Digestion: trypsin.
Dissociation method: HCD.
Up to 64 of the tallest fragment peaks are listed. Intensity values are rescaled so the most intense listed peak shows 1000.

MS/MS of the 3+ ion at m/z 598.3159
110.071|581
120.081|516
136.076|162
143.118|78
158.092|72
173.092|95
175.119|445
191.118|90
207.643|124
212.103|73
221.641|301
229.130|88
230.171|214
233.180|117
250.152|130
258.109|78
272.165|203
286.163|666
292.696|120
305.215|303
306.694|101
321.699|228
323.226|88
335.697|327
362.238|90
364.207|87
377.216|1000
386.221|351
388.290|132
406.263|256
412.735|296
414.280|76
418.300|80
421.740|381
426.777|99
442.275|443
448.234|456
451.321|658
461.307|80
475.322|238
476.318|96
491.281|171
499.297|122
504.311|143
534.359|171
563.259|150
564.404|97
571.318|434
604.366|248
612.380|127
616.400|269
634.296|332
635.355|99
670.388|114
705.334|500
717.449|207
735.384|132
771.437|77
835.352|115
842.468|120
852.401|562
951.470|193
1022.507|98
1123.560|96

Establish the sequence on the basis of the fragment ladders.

Precursor at m/z 598.3159 and 3+, hence neutral mass 1791.926 Da.

y fragments, read from the C-terminus, starting with one water and one proton (19.018):
y1 175.119: +156.101 = R
y(n) 448.234: +273.115 = possibly C(+57.02) + L/I, or S + W
y(n) 563.259: +115.025 = D
y(n) 634.296: +71.037 = A
y(n) 705.334: +71.038 = A
y(n) 852.401: +147.067 = F
y(n) 951.470: +99.069 = V
y(n) 1022.507: +71.037 = A
y(n) 1123.560: +101.053 = T
From the last y ion to the intact peptide (MH+): 669.37 = a gap, not read here

b ladder from the N-terminus, baseline proton = 1.007:
b1 442.275: +441.268 = H with the terminal +304.21
b2 571.318: +129.043 = E
b3 670.388: +99.070 = V
b4 771.437: +101.049 = T
b5 842.468: +71.031 = A

That gives [TMTpro]-HEVTAVFAAD<gap 273.115>R; these steps do not settle the rest.

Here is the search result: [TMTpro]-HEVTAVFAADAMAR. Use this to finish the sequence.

273.115 = AMA (calculated 273.115)
Calculated mass 1791.926 Da; observed 1791.926 Da.

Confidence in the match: confident, 99%
Fragment assignments: immonium H = 110.071, immonium F = 120.081, y1-NH3 = 158.092, int TA = 173.092, y1 = 175.119, b1^2 = 221.641, y2-NH3 = 229.130, int AAD = 258.109, b2^2 = 286.163, whole tag = 305.215, b3^2 = 335.697, b4-H2O^2 = 377.216, b4^2 = 386.221, b5-H2O^2 = 412.735, a1 = 414.280, b5^2 = 421.740, b1 = 442.275, y4 = 448.234, y5 = 563.259, b2 = 571.318, y6 = 634.296, b3 = 670.388, y7 = 705.334, b4 = 771.437, b5 = 842.468, y8 = 852.401, y9 = 951.470, y10 = 1022.507, y11 = 1123.560